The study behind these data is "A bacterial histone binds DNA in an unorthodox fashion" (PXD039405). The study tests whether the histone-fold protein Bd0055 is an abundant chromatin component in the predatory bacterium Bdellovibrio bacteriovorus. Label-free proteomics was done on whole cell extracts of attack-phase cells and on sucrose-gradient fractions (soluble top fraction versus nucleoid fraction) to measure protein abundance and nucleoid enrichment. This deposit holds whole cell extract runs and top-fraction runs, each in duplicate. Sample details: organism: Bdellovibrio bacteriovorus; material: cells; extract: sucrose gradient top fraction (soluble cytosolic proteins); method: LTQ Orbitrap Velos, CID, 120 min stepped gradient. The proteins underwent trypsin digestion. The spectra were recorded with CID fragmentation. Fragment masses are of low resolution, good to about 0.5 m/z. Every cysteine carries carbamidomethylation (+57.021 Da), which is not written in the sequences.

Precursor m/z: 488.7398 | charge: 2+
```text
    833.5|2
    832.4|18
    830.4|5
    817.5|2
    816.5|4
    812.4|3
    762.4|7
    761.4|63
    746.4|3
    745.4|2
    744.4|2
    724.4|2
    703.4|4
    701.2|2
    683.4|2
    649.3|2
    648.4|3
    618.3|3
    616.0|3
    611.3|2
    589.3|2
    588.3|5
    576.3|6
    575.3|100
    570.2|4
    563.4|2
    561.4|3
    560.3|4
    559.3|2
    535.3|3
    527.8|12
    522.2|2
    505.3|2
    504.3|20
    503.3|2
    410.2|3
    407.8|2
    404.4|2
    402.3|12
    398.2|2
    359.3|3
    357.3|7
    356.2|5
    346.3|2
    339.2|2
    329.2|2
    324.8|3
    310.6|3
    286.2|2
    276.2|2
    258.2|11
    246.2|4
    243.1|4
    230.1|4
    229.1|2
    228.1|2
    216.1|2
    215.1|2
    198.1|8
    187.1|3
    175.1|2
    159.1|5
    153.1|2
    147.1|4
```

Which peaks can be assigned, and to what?
- y1+, 147.1
- y2+, 276.2
- y4+, 504.3
- y5+, 575.3
- y6+, 761.4
- y7+, 832.4
- b4+, 402.3
- b6+, 588.3
- b7+, 701.2
- b8+, 830.4
- y2-H2O+, 258.2
- b3-H2O+, 198.1
- b6-H2O+, 570.2
- b8-H2O+, 812.4
- imm. W, 159.1
- y4+ 13C, 505.3
- y5+ 13C, 576.3
- b6+ 13C, 589.3
- y6+ 13C, 762.4
- y7+ 13C, 833.5

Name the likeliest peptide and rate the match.
1. GSAWADLEK: 99%

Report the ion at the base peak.
The annotation at m/z 575.3 is y5+, which stands for the last 5 residues (ADLEK), charge 1+.

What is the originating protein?
Diaminopimelate epimerase (dapF, Q6MRN0, Bdellovibrio bacteriovorus), residues 27 to 35.

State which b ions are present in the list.
b4, b6, b7 and b8.

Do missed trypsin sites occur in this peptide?
Zero missed sites.